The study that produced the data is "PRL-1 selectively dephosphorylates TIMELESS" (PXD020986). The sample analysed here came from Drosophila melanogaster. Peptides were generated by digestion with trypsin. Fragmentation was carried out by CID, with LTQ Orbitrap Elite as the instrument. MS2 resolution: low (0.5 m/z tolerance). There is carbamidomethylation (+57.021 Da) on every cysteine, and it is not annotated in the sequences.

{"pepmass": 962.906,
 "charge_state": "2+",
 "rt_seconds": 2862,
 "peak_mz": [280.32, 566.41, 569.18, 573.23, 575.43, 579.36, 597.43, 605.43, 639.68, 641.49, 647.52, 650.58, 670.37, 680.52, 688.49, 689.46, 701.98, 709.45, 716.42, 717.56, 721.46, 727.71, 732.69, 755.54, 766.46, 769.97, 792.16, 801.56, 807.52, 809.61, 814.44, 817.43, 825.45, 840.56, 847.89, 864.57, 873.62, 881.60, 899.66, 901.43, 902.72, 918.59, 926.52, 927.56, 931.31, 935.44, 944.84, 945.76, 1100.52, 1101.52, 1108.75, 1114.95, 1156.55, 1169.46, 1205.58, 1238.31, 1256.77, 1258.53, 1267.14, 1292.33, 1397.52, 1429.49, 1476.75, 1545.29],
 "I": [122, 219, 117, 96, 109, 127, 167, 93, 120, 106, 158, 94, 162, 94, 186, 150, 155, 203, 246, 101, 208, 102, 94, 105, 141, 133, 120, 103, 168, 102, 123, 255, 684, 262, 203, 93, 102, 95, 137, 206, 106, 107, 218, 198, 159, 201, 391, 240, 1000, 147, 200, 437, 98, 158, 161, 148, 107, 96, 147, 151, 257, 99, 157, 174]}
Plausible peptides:
#1 EVPDSSPIPSVM[+15.9949]GDYNSD (uncertain)
Fragment assignments:
- y10, 1100.52
- b8, 825.45
- y13, 1397.52
- y7, 817.43
- b11, 1108.75
- b8-H2O, 807.52
- b6-H2O, 597.43
- y6, 670.37
- y10+i, 1101.52